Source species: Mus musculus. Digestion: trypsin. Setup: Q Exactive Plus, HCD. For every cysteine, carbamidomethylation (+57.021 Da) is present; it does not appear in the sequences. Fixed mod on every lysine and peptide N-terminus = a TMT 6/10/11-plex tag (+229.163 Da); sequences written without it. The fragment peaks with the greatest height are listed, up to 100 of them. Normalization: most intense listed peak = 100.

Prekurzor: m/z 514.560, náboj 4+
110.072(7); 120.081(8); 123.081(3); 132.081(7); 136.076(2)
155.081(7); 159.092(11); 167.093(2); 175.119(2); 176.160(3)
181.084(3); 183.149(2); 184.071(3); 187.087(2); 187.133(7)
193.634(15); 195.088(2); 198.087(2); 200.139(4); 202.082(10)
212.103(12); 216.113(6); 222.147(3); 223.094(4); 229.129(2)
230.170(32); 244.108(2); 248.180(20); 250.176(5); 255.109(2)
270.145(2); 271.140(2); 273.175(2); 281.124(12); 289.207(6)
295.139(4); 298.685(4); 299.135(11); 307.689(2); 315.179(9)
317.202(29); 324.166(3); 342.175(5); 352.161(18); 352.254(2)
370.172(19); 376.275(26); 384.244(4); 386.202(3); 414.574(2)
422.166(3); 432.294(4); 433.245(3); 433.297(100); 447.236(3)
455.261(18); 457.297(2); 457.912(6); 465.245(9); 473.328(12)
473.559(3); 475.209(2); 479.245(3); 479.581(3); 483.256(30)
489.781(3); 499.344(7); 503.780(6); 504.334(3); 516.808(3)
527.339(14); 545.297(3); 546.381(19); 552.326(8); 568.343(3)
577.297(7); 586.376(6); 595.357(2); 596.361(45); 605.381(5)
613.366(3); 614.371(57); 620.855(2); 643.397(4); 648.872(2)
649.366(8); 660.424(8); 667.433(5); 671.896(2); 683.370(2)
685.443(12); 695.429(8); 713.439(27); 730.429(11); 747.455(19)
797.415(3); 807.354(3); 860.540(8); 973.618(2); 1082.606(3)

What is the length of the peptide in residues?
17 residues in total.

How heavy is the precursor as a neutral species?
2054.211 Da [(m/z − 1.00728) × 4].

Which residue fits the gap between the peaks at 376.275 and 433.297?
Observed 57.022, residue mass 57.021, matched to glycine (G).

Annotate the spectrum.
y(1) +K: 376.28
y(2) +G: 433.30
y(3) +L: 546.38
y(4) +N: 660.42
y(5) +S: 747.46
y(6) +I: 860.54
y(7) +L: 973.62
y(12)(2+): 671.90
b(1) +S: 317.20
b(3) +PI: 527.34
b(4) +S: 614.37
b(5) +V: 713.44
b(10): 1082.61
y(4)-NH3: 643.40
y(5)-NH3: 730.43
b(4)-H2O: 596.36
b(5)-H2O: 695.43
a(1): 289.21
a(3): 499.34
a(4): 586.38
a(5): 685.44
PG internal: 155.08
SN-H2O internal: 184.07
SN internal: 202.08
PGG internal: 212.10
PGGS internal: 299.14
PGGSA internal: 370.17
PGGSAL internal: 483.26
whole tag: 230.17

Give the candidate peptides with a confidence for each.
SPISVPGGSALISNLGK
Confidence: firm

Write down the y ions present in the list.
y1, y2, y3, y4, y5, y6, y7 and y12.

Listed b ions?
b1, b3, b4, b5 and b10.

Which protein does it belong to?
Host cell factor 1 (Hcfc1, Q61191), residues 666 to 682.

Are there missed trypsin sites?
Missed sites: 0.